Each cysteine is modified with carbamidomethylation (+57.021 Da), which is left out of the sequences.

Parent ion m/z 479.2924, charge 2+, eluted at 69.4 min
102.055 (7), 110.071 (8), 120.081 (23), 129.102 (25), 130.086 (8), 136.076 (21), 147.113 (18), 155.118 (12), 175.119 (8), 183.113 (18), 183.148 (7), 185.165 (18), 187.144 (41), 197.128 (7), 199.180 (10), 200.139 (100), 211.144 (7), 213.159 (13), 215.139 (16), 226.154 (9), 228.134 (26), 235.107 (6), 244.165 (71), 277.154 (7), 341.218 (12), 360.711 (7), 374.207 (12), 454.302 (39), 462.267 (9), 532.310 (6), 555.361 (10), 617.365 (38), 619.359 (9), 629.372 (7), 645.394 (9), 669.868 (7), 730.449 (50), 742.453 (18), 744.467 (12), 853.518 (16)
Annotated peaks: y1 at 147.11; y2 at 244.17; y4 at 454.30; y5 at 617.37; y6 at 730.45; b2 at 228.13; b3 at 341.22; y1-H2O at 129.10; y1-NH3 at 130.09; y2-H2O at 226.15; a2 at 200.14; int PL-CO at 183.15; int PL at 211.14; int LY at 277.15; int LYP at 374.21; Y immonium at 136.08
Proposed sequence: NLLYPLPK
Posterior probability: 0.99
Competing matches: none in contention
Formula: C47H76N10O11
Calculated mass: 956.5695 Da
Error: +0.8 ppm
Explained intensity: 60%
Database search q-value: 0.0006
Protein: RagB/SusD family nutrient uptake outer membrane protein (DWX27_13665, A0A3E4KX53)
Precursor neutral mass: 956.570 Da
Stretches of unproven order: N1-L2, P5-L6

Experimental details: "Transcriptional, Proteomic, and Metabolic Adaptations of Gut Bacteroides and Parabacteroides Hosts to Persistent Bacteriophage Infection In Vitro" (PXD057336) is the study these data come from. Proteins were proteolysed with trypsin. Precursors were fragmented using HCD; instrument: Orbitrap Exploris 480.